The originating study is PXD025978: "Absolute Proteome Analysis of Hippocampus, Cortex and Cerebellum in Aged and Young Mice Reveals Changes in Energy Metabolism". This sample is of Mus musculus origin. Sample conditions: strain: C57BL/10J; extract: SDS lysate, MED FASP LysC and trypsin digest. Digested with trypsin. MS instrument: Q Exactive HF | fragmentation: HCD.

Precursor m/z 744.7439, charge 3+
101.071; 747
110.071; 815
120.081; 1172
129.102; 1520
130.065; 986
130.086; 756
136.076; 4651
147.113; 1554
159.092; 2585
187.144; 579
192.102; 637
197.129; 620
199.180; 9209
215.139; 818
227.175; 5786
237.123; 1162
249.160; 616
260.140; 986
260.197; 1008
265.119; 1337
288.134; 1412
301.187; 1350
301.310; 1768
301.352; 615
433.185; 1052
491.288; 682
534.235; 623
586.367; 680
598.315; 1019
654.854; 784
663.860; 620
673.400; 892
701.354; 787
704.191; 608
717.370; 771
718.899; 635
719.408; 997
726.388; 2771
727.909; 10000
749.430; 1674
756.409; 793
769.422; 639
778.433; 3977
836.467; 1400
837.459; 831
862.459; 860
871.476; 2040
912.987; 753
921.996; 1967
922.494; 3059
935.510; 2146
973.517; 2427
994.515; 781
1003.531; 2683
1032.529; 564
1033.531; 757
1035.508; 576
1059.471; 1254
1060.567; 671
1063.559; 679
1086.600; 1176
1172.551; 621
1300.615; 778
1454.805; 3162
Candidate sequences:
#1 ILYTWTPGTLLHYGRAELK [99%]
Bond coverage: 13 of 18; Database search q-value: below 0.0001; From protein: Synaptojanin-1 (Synj1, Q8CHC4); Protein positions: 837-855; Species: Mus musculus; Observed mass: 2231.210 Da; Residues whose order the peaks leave open: P7-T9, G14-A16
Peak annotations: 147.113 -> y1, 260.197 -> y2, 673.400 -> y6, 836.467 -> y7, 973.517 -> y8, 1086.600 -> y9, 1454.805 -> y13, 727.909 -> y13^2, 778.433 -> y14^2, 871.476 -> y15^2, 921.996 -> y16^2, 1003.531 -> y17^2, 227.175 -> b2, 491.288 -> b4, 1033.531 -> b9, 922.494 -> b16^2, 129.102 -> y1-18, 130.086 -> y1-17, 718.899 -> y13-18^2, 769.422 -> y14-18^2, 862.459 -> y15-18^2, 912.987 -> y16-18^2, 994.515 -> y17-18^2, 199.180 -> a2, 187.144 -> TL-28 internal, 197.129 -> TL-18 internal, 215.139 -> TL internal, 237.123 -> YT-28 internal, 260.140 -> TW-28 internal, 265.119 -> YT internal, 288.134 -> TW internal, 110.071 -> imm(H), 136.076 -> imm(Y), 159.092 -> imm(W), 719.408 -> y13-18^2 iso1